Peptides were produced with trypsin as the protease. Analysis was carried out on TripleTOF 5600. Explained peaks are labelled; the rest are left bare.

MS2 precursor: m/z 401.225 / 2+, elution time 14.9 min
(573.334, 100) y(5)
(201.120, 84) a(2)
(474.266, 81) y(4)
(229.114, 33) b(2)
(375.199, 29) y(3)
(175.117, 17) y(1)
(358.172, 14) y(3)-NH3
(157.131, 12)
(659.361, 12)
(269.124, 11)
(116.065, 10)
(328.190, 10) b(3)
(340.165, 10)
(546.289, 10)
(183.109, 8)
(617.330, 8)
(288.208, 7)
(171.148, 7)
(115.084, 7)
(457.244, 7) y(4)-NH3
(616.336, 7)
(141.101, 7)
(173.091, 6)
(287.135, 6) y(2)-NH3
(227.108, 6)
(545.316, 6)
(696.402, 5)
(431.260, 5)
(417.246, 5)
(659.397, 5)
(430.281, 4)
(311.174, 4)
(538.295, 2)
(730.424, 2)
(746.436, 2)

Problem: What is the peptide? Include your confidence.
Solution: DLVVAER
Match confidence: strong
Alternative assignments: nothing close

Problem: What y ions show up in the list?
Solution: y1, y3, y4 and y5.

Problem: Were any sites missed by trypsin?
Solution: No.